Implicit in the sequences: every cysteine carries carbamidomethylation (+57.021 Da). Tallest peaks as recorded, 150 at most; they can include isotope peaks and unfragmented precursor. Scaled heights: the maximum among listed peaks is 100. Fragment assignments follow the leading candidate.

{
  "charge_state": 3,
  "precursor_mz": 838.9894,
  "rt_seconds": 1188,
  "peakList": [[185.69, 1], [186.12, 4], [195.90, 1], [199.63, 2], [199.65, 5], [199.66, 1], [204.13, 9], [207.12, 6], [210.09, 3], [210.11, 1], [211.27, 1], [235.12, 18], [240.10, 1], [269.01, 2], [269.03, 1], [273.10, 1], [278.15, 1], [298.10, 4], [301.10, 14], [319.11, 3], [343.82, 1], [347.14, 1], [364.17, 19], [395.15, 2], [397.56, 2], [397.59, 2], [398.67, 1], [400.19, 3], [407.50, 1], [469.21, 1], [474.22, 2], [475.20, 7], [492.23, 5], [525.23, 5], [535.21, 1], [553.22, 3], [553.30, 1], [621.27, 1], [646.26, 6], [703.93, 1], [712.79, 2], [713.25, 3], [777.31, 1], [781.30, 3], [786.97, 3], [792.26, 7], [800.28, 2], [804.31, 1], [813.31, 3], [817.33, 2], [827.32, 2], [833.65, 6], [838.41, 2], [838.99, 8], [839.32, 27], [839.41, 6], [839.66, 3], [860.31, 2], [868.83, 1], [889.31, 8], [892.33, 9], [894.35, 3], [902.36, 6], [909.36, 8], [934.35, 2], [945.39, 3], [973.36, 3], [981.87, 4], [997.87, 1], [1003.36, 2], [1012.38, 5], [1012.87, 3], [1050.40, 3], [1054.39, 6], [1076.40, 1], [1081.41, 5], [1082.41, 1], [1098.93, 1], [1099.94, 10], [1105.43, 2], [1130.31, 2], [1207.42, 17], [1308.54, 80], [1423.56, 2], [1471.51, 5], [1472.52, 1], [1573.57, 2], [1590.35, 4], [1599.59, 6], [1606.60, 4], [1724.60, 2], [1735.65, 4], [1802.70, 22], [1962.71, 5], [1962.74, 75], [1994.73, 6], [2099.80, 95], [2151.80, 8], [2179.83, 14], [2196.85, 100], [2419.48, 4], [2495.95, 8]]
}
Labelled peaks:
204.13: y2 +GK
364.17: y3 +C
492.23: y4 +Q
621.27: y5 +E
781.30: y6 +C
909.36: y7 +Q
1081.41: y9 +GD
1308.54: y11 +AR
1423.56: y12 +D
1802.70: y15 +SYE
1962.74: y16 +C
981.87: y16 2+
2099.80: y17 +H
1050.40: y17 2+
2196.85: y18 +P
1098.93: y18 2+
319.11: b3 +GTC
553.22: b5 +PH
713.25: b6 +C
800.28: b7 +S
1207.42: b10 +YED
1606.60: b14
1012.38: b17 2+ +QCE
2151.80: b18 +Q
1076.40: b18 2+
186.12: y2-H2O
347.14: y3-NH3
474.22: y4-H2O
475.20: y4-NH3
892.33: y7-NH3
646.26: y11-NH3 2+
973.36: y16-NH3 2+
2179.83: y18-NH3
301.10: b3-H2O
535.21: b5-H2O
1003.36: b17-H2O 2+
525.23: a5
838.99: precursor 3+
207.12: internal PH-CO
235.12: internal PH
298.10: internal HC
395.15: internal CPH
400.19: internal DARG
1082.41: y9 iso1
Sequences that fit:
* GTCPHCSYEDARGDQCEQCGK - 0.99
Calculated mass: 2513.9417 Da; Bonds covered: 14 of 20; Protein match: Methionine--tRNA ligase (metG, A0A0B7GWC0)

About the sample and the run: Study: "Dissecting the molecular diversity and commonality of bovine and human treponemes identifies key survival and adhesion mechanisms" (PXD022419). Recorded for this sample: organism: Treponema phagedenis; material: cell pellet. Protease: trypsin. MS used: Q Exactive.